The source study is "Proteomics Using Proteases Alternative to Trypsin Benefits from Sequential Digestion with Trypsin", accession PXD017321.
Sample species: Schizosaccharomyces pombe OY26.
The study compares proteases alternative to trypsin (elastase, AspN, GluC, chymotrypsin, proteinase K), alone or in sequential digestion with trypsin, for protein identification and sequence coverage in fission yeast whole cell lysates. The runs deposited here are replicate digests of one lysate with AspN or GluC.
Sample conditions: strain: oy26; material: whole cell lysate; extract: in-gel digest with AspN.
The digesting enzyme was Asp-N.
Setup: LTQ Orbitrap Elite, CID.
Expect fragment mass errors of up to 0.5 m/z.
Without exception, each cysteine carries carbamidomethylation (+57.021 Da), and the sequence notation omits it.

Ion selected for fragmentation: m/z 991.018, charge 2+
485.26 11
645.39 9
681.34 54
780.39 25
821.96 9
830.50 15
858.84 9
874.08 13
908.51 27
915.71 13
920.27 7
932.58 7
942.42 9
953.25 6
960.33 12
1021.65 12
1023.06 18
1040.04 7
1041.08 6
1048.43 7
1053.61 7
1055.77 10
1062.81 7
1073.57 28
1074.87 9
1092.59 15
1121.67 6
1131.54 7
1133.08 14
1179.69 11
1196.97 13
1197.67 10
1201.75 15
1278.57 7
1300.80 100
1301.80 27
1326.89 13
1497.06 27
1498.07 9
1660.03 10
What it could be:
- DLQGLQFSALKVPVYSTD [confident]
Theoretical neutral mass: 1980.0204 Da; Share of listed intensity explained: 68%; Bonds covered: 10 of 17; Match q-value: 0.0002; Observed mass: 1980.021 Da; Order taken from the database: D1-Q6, P13-V14, T17-D18
Peak labels:
- y4, 485.26
- y6, 681.34
- y7, 780.39
- b15^2+, 830.50
- b16^2+, 874.08
- y8, 908.51
- a9, 932.58
- y9, 1021.65
- b10, 1073.57
- y10, 1092.59
- y11, 1179.69
- b11, 1201.75
- b12, 1300.80
- b12 iso1, 1301.80
- y12, 1326.89
- b14, 1497.06
- b14 iso1, 1498.07
- b15, 1660.03